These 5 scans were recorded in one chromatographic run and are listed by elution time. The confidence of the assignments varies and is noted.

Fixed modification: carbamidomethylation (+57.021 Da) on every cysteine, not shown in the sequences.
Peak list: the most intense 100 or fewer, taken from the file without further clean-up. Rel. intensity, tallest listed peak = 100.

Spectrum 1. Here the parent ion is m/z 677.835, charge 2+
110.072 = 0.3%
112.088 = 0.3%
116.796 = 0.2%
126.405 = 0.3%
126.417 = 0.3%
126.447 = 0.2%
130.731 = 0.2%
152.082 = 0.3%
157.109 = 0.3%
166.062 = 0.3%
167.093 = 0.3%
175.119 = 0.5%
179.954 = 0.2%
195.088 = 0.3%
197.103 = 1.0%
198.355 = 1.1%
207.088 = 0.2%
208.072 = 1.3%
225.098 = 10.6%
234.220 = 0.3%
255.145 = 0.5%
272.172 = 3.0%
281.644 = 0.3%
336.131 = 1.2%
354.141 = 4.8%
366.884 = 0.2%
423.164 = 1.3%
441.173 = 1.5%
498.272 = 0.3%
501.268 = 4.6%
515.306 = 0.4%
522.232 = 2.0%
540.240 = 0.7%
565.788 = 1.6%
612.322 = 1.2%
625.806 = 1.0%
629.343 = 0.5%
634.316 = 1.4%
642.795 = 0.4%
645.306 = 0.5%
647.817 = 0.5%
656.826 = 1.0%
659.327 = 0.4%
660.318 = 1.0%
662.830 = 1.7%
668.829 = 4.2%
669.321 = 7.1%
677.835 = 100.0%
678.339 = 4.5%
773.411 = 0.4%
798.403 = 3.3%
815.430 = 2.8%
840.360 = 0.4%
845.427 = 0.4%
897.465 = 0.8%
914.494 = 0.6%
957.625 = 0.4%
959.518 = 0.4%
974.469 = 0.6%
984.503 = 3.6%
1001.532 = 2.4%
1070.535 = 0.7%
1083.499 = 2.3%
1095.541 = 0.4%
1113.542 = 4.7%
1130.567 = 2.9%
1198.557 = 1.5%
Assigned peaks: 175.119 y1 | 272.172 y2 | 515.306 y4 | 629.343 y5 | 815.430 y6 | 914.494 y7 | 1001.532 y8 | 501.268 y8++ | 1130.567 y9 | 565.788 y9++ | 634.316 y10++ | 225.098 b2 | 354.141 b3 | 441.173 b4 | 540.240 b5 | 840.360 b7 | 1083.499 b9 | 157.109 y1-H2O | 255.145 y2-NH3 | 498.272 y4-NH3 | 612.322 y5-NH3 | 798.403 y6-NH3 | 897.465 y7-NH3 | 984.503 y8-NH3 | 1113.542 y9-NH3 | 625.806 y10-NH3++ | 207.088 b2-H2O | 336.131 b3-H2O | 423.164 b4-H2O | 522.232 b5-H2O | 197.103 a2 | 668.829 prec-H2O++ | 669.321 prec-NH3++ | 677.835 prec++ | 110.072 imm. H | 112.088 imm. R-NH3 | 678.339 prec++ 13C
Sequence: SHESVWNSRPR (very high)

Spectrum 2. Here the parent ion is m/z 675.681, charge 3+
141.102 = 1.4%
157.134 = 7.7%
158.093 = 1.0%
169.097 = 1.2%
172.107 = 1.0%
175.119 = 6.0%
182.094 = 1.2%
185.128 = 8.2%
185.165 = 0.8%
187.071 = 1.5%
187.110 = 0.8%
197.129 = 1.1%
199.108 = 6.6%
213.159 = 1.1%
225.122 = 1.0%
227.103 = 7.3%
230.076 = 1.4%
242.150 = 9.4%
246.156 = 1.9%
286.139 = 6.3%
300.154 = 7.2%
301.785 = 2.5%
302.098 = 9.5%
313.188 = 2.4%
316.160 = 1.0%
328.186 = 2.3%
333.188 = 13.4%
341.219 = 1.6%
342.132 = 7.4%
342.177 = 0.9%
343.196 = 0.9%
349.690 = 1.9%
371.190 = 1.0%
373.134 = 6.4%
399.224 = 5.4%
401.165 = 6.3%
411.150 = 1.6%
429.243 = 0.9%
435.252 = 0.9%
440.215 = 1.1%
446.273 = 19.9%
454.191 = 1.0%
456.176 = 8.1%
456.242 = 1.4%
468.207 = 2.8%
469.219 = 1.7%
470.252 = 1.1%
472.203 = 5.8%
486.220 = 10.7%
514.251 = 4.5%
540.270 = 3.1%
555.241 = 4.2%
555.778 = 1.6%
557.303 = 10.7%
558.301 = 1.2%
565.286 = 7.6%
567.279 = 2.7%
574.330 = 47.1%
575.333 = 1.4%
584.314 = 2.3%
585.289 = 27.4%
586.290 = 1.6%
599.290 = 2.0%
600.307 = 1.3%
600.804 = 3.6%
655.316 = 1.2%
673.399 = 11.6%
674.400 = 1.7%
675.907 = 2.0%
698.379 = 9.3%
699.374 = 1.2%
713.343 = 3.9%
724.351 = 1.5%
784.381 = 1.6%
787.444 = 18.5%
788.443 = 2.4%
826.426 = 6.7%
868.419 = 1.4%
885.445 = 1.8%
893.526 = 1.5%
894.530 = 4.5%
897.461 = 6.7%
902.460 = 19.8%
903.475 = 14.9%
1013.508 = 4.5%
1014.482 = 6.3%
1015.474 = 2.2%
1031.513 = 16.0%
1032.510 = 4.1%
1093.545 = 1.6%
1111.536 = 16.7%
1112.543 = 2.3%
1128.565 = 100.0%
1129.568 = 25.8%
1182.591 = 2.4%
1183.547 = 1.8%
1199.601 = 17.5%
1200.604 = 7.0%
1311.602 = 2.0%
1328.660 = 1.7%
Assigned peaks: 175.119 y1 | 246.156 y2 | 333.188 y3 | 446.273 y4 | 574.330 y5 | 673.399 y6 | 787.444 y7 | 902.460 y8 | 1031.513 y9 | 1128.565 y10 | 1199.601 y11 | 600.307 y11++ | 185.128 b2 | 300.154 b3 | 371.190 b4 | 486.220 b5 | 585.289 b6 | 698.379 b7 | 826.426 b8 | 897.461 b9 | 158.093 y1-NH3 | 316.160 y3-NH3 | 429.243 y4-NH3 | 557.303 y5-NH3 | 885.445 y8-NH3 | 1013.508 y9-H2O | 1014.482 y9-NH3 | 1111.536 y10-NH3 | 555.778 y10-H2O++ | 468.207 b5-H2O | 567.279 b6-H2O | 157.134 a2 | 343.196 a4 | 141.102 internal-AP-CO | 169.097 internal-AP | 185.165 internal-VL-CO | 187.071 internal-AD | 199.108 internal-PE-CO | 213.159 internal-VL | 227.103 internal-PE | 230.076 internal-DN | 242.150 internal-LQ | 286.139 internal-ADV | 302.098 internal-DAD | 313.188 internal-LQA | 328.186 internal-DVL | 341.219 internal-VLQ | 342.132 internal-PED | 342.177 internal-NVQ | 373.134 internal-ADAD | 399.224 internal-ADVL | 401.165 internal-DADV | 456.176 internal-PEDN | 456.242 internal-DVLQ | 555.241 internal-PEDNV | 558.301 y5-NH3 13C | 575.333 y5 13C | 586.290 b6 13C | 674.400 y6 13C | 788.443 y7 13C | 1032.510 y9 13C | 1112.543 y10-NH3 13C | 1129.568 y10 13C | 1200.604 y11 13C
Sequence: LADADVLQAPEDNVQLSAR (very high)

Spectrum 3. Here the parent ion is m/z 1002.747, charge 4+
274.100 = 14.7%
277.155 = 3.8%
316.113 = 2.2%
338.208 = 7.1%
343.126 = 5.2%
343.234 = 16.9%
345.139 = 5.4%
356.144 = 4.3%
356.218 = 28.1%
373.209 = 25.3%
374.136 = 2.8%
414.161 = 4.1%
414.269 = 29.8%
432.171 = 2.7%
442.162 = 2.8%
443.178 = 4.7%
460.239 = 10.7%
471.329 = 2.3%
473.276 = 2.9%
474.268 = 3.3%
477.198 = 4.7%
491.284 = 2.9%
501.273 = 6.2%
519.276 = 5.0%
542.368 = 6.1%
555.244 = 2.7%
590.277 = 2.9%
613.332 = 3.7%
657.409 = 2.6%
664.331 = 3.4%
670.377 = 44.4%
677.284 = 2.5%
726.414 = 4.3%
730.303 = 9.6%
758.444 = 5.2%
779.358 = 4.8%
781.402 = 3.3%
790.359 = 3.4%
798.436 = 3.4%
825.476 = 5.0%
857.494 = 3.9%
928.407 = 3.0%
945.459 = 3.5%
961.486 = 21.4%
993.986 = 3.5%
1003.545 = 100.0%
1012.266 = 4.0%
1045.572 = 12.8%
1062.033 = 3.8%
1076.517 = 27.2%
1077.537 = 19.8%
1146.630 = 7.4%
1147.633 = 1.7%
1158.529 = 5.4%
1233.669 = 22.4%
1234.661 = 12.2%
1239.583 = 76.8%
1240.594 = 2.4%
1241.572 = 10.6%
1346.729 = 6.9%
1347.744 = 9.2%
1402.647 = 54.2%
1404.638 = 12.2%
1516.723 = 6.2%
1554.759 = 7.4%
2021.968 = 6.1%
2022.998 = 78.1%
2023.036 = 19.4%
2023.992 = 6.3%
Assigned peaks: 343.234 y3 | 471.329 y4 | 542.368 y5 | 758.444 y7 | 857.494 y8 | 1045.572 y10 | 1146.630 y11 | 1233.669 y12 | 1346.729 y13 | 2023.036 y19 | 274.100 b3 | 345.139 b4 | 432.171 b5 | 414.161 b5-H2O | 1516.723 b29-H2O++ | 1147.633 y11 13C | 1347.744 y13 13C
Sequence: ASDASPEM[+15.9949]EQVKGNELAIVPEESSFLSTSTVTDAKPVK (high)

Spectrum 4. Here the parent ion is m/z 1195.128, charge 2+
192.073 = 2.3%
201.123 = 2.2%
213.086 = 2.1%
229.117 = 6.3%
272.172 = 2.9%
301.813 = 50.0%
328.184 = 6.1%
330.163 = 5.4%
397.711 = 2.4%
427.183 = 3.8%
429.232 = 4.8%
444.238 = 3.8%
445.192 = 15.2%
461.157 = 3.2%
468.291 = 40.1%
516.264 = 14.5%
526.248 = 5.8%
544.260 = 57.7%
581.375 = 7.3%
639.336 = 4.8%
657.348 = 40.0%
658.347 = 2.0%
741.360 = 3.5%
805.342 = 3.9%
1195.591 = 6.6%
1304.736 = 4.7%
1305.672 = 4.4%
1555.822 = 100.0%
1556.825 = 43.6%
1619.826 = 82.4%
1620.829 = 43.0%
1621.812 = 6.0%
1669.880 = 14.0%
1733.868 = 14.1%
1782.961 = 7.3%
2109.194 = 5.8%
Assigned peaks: 272.172 y2 | 468.291 y4 | 581.375 y5 | 1619.826 y14 | 229.117 b2 | 330.163 b3 | 445.192 b4 | 544.260 b5 | 657.348 b6 | 1555.822 y14-CH4SO | 427.183 b4-H2O | 526.248 b5-H2O | 639.336 b6-H2O | 201.123 a2 | 516.264 a5 | 328.184 internal-DVI | 429.232 internal-LTDV | 658.347 b6 13C | 1556.825 y14-CH4SO 13C | 1620.829 y14 13C
Sequence: DLTDVIIPAM[+15.9949]FENVAYIPVPR (high)

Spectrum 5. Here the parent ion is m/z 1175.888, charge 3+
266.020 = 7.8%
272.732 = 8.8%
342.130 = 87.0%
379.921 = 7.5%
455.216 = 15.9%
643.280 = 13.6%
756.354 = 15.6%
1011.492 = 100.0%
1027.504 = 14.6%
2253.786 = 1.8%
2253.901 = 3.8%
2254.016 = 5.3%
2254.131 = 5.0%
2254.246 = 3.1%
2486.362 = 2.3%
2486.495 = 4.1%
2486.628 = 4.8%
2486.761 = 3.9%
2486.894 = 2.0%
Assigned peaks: 1027.504 y9 | 342.130 b3 | 455.216 b4 | 643.280 b6
Sequence: DPEIMGIMSDPVMQAILQQAQSDPAALSEHM[+15.9949]R (very low) or DPEIMGIMSDPVM[+15.9949]QAILQQAQSDPAALSEHMR (very low) or DPEIMGIM[+15.9949]SDPVMQAILQQAQSDPAALSEHMR (very low)
The peaks do not settle the modification site.

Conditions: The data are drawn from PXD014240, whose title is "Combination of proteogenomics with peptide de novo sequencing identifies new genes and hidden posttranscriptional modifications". The sample comes from Sordaria macrospora. The sample: strain: R19027 (wild type); genotype: wild type; genome: PRJNA391581; material: mycelium; time: 7 days; medium: BMM liquid medium; method: trypsin digestion, pH 8. Proteolytic enzyme: trypsin.